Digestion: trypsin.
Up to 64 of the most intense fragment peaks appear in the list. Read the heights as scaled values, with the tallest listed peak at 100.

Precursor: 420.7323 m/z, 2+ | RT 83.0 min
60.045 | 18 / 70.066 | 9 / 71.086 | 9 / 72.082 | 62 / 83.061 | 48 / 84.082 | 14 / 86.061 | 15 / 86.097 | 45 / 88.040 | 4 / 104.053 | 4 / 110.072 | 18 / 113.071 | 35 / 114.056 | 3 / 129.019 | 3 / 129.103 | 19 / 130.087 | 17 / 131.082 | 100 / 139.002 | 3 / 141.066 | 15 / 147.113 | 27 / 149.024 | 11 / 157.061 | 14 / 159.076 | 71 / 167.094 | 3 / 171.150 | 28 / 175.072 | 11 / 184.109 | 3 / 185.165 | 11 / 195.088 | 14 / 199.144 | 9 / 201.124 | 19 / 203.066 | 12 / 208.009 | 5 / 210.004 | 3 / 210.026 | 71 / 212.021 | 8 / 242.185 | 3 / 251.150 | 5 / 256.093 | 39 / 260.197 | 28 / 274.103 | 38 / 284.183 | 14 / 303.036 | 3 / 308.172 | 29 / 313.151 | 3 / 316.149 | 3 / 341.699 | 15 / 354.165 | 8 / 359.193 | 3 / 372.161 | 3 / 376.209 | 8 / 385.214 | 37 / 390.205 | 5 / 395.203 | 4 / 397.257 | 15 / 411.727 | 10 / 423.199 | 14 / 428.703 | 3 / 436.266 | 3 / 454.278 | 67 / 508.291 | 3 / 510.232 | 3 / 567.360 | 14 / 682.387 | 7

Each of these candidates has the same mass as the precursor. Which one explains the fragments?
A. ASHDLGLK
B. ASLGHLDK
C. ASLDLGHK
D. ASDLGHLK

Which one? D, ASDLGHLK. A count of matched b and y ions gives 6 for A, 5 for B, 6 for C and 11 for D.

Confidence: almost certain, 99%
Fragment ions: 60.05 is S immonium, 84.08 is K-NH3 immonium, 86.10 is L/I immonium, 88.04 is D immonium, 110.07 is H immonium, 129.10 is y(1)-H2O, 130.09 is y(1)-NH3, 131.08 is a(2), 141.07 is b(2)-H2O, 147.11 is y(1), 159.08 is b(2), 167.09 is internal GH-CO, 175.07 is internal SD-CO, 195.09 is internal GH, 203.07 is internal SD, 242.19 is y(2)-H2O, 251.15 is internal HL, 256.09 is b(3)-H2O, 260.20 is y(2), 274.10 is b(3), 284.18 is y(5)^2+, 308.17 is internal LGH, 316.15 is internal SDL, 341.70 is y(6)^2+, 376.21 is y(7)-H2O^2+, 385.21 is y(7)^2+, 397.26 is y(3), 411.73 is precursor-H2O^2+, 423.20 is internal DLGH, 436.27 is y(4)-H2O, 454.28 is y(4), 567.36 is y(5), 682.39 is y(6)